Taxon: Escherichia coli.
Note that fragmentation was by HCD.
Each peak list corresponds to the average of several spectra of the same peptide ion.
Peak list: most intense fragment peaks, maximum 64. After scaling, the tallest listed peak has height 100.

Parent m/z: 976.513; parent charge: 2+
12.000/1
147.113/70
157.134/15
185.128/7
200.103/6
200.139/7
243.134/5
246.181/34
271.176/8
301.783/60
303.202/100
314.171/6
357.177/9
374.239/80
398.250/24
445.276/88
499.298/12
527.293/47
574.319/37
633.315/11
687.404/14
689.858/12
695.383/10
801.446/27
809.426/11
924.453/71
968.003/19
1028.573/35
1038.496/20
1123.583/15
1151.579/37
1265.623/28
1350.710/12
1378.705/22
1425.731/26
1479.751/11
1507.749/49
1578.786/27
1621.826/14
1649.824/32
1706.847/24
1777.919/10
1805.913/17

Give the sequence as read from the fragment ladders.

From precursor m/z 976.513 and charge 2+, the neutral mass comes to 1951.011 Da.

Reading from the C-terminal end, the y series starts at water plus a proton (19.018):
y1 147.113: +128.095 = K
y2 246.181: +99.068 = V
y3 303.202: +57.021 = G
y4 374.239: +71.037 = A
y5 445.276: +71.037 = A
y6 574.319: +129.043 = E
y7 687.404: +113.085 = L/I
y8 801.446: +114.042 = N
y10 1028.573: +227.127 = possibly A + R, or L/I + N, or Q + V (order not shown)
y? 1425.731: +397.158 = a gap (residues unknown)
Last y ion to whole peptide (MH+): 526.29 = a gap (residues unknown)

The b series is read from the N-terminus and starts from a proton (1.007):
b2 185.128: +184.121 = possibly A + L/I (order not shown)
b4 398.250: +213.122 = possibly G + R, or N + V (order not shown)
b5 527.293: +129.043 = E
b7 695.383: +168.090 = possibly A + P (order not shown)
b8 809.426: +114.043 = N
b9 924.453: +115.027 = D
b10 1038.496: +114.043 = N
b11 1151.579: +113.083 = L/I
b12 1265.623: +114.044 = N
b13 1378.705: +113.082 = L/I
b14 1507.749: +129.044 = E
b15 1578.786: +71.037 = A
b16 1649.824: +71.038 = A
b17 1706.847: +57.023 = G
b18 1805.913: +99.066 = V
From the final b ion to the whole peptide (MH+ minus water): 128.10 = K

That gives {184.121}{213.122}E{168.090}NDNLNLEAAGVK; these steps do not settle the rest. Leu and Ile weigh the same, so both are written L.

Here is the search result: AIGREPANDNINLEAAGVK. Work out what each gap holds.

184.121 Da is AI, whose residues add up to 184.121.
213.122 Da is GR, whose residues add up to 213.123.
168.090 Da is PA, whose residues add up to 168.090.
Its calculated mass is 1951.012 Da, and the precursor gives 1951.011.

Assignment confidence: near certain
Annotation: y1 (147.113), a2 (157.134), b2 (185.128), internal AAG (200.103), internal LE (243.134), y2 (246.181), y3 (303.202), internal LEA (314.171), internal NLE (357.177), y4 (374.239), b4 (398.250), y5 (445.276), a5 (499.298), b5 (527.293), y6 (574.319), b12++ (633.315), y7 (687.404), b13++ (689.858), b7 (695.383), y8 (801.446), b8 (809.426), b9 (924.453), parent-NH3++ (968.003), y10 (1028.573), b10 (1038.496), a11 (1123.583), b11 (1151.579), b12 (1265.623), a13 (1350.710), b13 (1378.705), y14 (1425.731), a14 (1479.751), b14 (1507.749), b15 (1578.786), a16 (1621.826), b16 (1649.824), b17 (1706.847), a18 (1777.919), b18 (1805.913)